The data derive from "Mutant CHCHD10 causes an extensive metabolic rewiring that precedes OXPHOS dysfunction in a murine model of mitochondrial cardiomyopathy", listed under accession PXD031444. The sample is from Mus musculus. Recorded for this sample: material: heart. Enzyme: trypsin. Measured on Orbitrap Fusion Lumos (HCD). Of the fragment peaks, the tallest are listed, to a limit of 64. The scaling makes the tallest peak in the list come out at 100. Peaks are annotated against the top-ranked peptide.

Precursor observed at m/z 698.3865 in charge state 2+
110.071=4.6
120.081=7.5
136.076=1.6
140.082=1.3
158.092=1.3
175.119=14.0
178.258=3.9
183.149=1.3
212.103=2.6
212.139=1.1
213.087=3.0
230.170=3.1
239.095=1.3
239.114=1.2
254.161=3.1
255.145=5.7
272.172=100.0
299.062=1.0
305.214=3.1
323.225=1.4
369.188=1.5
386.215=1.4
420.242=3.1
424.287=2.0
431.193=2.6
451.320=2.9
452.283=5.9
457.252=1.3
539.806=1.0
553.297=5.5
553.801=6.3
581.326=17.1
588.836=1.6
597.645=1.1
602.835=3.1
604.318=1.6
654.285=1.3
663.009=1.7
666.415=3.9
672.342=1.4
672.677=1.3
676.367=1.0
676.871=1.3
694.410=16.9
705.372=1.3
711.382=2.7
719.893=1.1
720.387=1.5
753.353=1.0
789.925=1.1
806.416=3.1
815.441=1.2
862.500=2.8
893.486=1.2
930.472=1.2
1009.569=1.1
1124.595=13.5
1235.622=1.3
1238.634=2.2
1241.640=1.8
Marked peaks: 175.119 -> y1 | 272.172 -> y2 | 815.441 -> y7 | 452.283 -> b1 | 581.326 -> b2 | 694.410 -> b3 | 862.500 -> b5 | 1009.569 -> b6 | 1124.595 -> b7 | 158.092 -> y1-NH3 | 254.161 -> y2-H2O | 255.145 -> y2-NH3 | 369.188 -> y3-H2O | 424.287 -> a1 | 666.415 -> a3 | 213.087 -> internal-DP | 431.193 -> internal-PAFD | 120.081 -> imm F | 305.214 -> intact tag
Match: [TMTpro]-FELPAFDPR [99%]
Modifications: a TMTpro tag on the N-terminus
Formula: C60[13C]7H99N13[15N]2O17
Cleavages seen: 7 of 8
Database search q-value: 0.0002
Protein's organism: Mus musculus
Measured neutral mass: 1394.758 Da
Residues whose order the peaks leave open: P4-A5